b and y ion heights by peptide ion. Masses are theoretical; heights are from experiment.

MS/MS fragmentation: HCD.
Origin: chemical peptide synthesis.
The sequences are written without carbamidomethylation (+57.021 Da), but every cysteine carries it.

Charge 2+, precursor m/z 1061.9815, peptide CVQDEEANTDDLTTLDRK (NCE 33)
m/z 260.11 I 10000 = b2
m/z 303.21 I 7368 = y2
m/z 846.50 I 6841 = y7
m/z 1362.69 I 6841 = y12
m/z 1291.65 I 6313 = y11
m/z 961.53 I 5791 = y8
m/z 388.16 I 5264 = b3
m/z 632.37 I 5264 = y5
m/z 733.42 I 5264 = y6
m/z 1491.73 I 4211 = y13
m/z 1076.56 I 3684 = y9
m/z 1177.61 I 3684 = y10
m/z 503.19 I 3157 = b4
m/z 531.32 I 3157 = y4
m/z 418.24 I 1578 = y3
m/z 632.23 I 1578 = b5
m/z 761.28 I 1578 = b6
m/z 832.31 I 1578 = b7
m/z 932.43 I 1053 = y16++

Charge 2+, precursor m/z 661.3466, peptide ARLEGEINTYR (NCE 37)
m/z 175.12 I 10000 = y1
m/z 656.34 I 9287 = b6
m/z 852.42 I 8716 = y7
m/z 1094.55 I 6572 = y9
m/z 981.46 I 5859 = y8
m/z 666.36 I 4570 = y5
m/z 883.46 I 3999 = b8
m/z 769.42 I 3428 = b7
m/z 470.27 I 3286 = b4
m/z 228.15 I 3142 = b2
m/z 984.51 I 2142 = b9
m/z 553.27 I 2000 = y4
m/z 338.18 I 1857 = y2
m/z 439.23 I 1285 = y3
m/z 795.40 I 1285 = y6
m/z 527.29 I 857 = b5
m/z 1147.57 I 857 = b10
m/z 492.76 I 714 = b9++
m/z 625.83 I 714 = y10++
m/z 341.23 I 571 = b3
m/z 328.67 I 286 = b6++

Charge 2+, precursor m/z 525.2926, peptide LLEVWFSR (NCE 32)
m/z 823.41 I 10000 = y6
m/z 595.30 I 4399 = y4
m/z 694.37 I 4099 = y5
m/z 227.18 I 3701 = b2
m/z 936.49 I 1600 = y7
m/z 356.22 I 1500 = b3
m/z 409.22 I 1500 = y3
m/z 262.15 I 600 = y2
m/z 175.12 I 500 = y1
m/z 298.15 I 200 = y4++
m/z 455.29 I 200 = b4

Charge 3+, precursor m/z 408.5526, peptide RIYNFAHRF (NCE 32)
m/z 547.30 I 10000 = b4
m/z 459.25 I 8599 = y3
m/z 530.28 I 7700 = y4
m/z 433.26 I 4800 = b3
m/z 270.19 I 4099 = b2
m/z 230.13 I 2100 = y3++
m/z 322.19 I 1801 = y2
m/z 677.35 I 1700 = y5
m/z 166.09 I 1500 = y1
m/z 694.37 I 1400 = b5
m/z 265.65 I 800 = y4++
m/z 791.39 I 800 = y6

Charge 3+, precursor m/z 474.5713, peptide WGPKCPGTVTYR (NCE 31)
m/z 439.23 I 10000 = y3
m/z 793.42 I 6499 = y7
m/z 538.30 I 5801 = y4
m/z 639.35 I 4299 = y5
m/z 696.37 I 2600 = y6
m/z 953.45 I 2400 = y8
m/z 338.18 I 2300 = y2
m/z 175.12 I 2200 = y1
m/z 629.29 I 1200 = b5
m/z 469.26 I 1100 = b4
m/z 618.31 I 1100 = y11++
m/z 244.11 I 1000 = b2
m/z 589.80 I 1000 = y10++
m/z 397.21 I 800 = y7++
m/z 783.36 I 500 = b7
m/z 884.41 I 500 = b8
m/z 269.65 I 200 = y4++
m/z 341.16 I 200 = b3
m/z 392.18 I 200 = b7++
m/z 477.23 I 200 = y8++
m/z 541.28 I 200 = y9++
m/z 1081.55 I 200 = y9

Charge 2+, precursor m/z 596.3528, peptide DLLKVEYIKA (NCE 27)
m/z 218.15 I 10000 = y2
m/z 974.56 I 9102 = b8
m/z 229.12 I 4700 = b2
m/z 861.47 I 4700 = b7
m/z 850.50 I 4500 = y7
m/z 482.30 I 4399 = y8++
m/z 722.41 I 3999 = y6
m/z 698.41 I 2500 = b6
m/z 963.59 I 2200 = y8
m/z 538.84 I 2100 = y9++
m/z 569.37 I 1899 = b5
m/z 623.34 I 1899 = y5
m/z 342.20 I 1801 = b3
m/z 494.30 I 1500 = y4
m/z 425.76 I 1300 = y7++
m/z 331.23 I 1000 = y3
m/z 470.30 I 900 = b4
m/z 551.83 I 500 = b9++

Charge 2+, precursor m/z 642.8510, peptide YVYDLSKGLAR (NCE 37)
m/z 1022.56 I 10000 = y9
m/z 744.47 I 5601 = y7
m/z 631.39 I 5200 = y6
m/z 859.50 I 4800 = y8
m/z 175.12 I 3501 = y1
m/z 263.14 I 2600 = b2
m/z 416.26 I 2300 = y4
m/z 544.36 I 1801 = y5
m/z 511.79 I 1700 = y9++
m/z 430.25 I 900 = y8++
m/z 372.74 I 800 = y7++
m/z 1121.63 I 800 = y10
m/z 561.32 I 600 = y10++
m/z 541.23 I 400 = b4
m/z 246.16 I 300 = y2
m/z 316.20 I 300 = y6++
m/z 359.24 I 300 = y3
m/z 272.68 I 100 = y5++

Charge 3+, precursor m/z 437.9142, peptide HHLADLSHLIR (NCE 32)
m/z 269.68 I 10000 = y4++
m/z 401.29 I 10000 = y3
m/z 275.13 I 8462 = b2
m/z 538.35 I 5386 = y4
m/z 625.38 I 4614 = y5
m/z 574.27 I 4358 = b5
m/z 175.12 I 4102 = y1
m/z 288.20 I 4102 = y2
m/z 313.19 I 4102 = y5++
m/z 924.53 I 3076 = y8
m/z 287.64 I 2820 = b5++
m/z 369.73 I 2820 = y6++
m/z 462.77 I 2563 = y8++
m/z 519.31 I 2051 = y9++
m/z 587.84 I 2051 = y10++
m/z 853.49 I 1794 = y7
m/z 388.21 I 1538 = b3
m/z 427.25 I 1538 = y7++
m/z 738.46 I 1538 = y6
m/z 387.70 I 1025 = b7++
m/z 687.36 I 1025 = b6
m/z 1037.61 I 1025 = y9
m/z 456.23 I 769 = b8++
m/z 774.39 I 769 = b7
m/z 138.07 I 513 = b2++
m/z 459.25 I 513 = b4
m/z 230.13 I 256 = b4++